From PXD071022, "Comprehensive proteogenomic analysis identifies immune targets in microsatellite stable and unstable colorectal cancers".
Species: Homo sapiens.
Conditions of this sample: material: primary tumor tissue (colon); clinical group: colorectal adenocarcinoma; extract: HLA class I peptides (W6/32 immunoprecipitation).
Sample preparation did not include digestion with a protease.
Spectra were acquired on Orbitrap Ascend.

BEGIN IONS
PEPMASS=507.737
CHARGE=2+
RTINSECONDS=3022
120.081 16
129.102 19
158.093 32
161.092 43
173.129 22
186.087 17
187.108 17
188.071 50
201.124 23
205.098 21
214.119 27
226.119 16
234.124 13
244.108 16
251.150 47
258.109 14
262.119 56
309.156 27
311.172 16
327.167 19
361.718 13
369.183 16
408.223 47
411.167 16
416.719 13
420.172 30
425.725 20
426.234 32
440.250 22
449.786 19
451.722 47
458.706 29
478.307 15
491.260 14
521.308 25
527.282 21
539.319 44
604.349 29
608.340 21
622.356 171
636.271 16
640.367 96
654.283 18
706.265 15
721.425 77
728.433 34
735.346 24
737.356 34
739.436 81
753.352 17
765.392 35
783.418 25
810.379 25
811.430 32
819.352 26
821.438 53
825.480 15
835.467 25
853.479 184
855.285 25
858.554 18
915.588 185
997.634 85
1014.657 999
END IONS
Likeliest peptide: AHAASDTVGW (90%)
Chemical formula: C44H63N13O15
Calculated mass: 1013.4567 Da
Bond coverage: 3 of 9
Protein match: Adenylate cyclase type 3 (ADCY3, O60266)
Protein's organism: Homo sapiens
Ion assignments: y1 = 205.10, y2 = 262.12, b7 = 654.28, b8 = 753.35, b9 = 810.38, y2-H2O = 244.11, b7-H2O = 636.27, b8-H2O = 735.35